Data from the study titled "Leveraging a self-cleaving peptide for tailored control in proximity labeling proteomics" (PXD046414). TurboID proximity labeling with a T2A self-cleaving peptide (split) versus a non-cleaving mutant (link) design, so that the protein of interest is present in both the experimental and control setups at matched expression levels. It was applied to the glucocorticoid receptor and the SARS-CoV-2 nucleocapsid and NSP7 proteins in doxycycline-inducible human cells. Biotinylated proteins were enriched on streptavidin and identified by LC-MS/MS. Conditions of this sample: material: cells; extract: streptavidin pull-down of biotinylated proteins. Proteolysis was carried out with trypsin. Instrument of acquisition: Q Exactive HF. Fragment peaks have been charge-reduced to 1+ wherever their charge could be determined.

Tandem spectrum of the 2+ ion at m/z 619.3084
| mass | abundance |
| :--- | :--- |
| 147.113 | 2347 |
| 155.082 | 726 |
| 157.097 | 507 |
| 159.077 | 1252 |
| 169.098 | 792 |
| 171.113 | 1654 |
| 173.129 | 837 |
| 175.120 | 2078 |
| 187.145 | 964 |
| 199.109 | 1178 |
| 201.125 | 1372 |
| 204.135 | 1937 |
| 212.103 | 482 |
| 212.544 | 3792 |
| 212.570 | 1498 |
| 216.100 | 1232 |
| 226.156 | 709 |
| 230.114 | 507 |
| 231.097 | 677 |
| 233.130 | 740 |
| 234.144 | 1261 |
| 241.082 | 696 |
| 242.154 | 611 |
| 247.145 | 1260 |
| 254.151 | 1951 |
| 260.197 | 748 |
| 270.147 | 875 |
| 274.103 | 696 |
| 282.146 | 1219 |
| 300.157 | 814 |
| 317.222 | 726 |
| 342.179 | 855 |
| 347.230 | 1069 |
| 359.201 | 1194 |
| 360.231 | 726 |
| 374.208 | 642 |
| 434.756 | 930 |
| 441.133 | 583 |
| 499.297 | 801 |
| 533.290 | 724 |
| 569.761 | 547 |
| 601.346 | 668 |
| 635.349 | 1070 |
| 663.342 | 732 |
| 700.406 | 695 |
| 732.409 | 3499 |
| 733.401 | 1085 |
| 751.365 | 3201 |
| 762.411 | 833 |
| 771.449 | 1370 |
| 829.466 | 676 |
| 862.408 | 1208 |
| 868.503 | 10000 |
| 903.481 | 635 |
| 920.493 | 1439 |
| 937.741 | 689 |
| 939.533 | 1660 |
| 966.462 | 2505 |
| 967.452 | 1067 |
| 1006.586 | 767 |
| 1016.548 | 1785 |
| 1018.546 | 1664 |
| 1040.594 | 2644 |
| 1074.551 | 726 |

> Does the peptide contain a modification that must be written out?
No, nothing to report.

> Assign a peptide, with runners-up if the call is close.
GTLSQMSGELSK [confident]

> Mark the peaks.
y7 = 751.365, y9 = 966.462, y1 = 147.113, b3-H2O = 254.151, y2 = 234.144, b2 = 159.077, y8-NH3 = 862.408, y3 = 347.230, y5 = 533.290

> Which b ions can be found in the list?
b2.

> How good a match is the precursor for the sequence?
The m/z should be 619.3083 in theory, so the error is +0.2 ppm.

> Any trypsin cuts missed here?
None.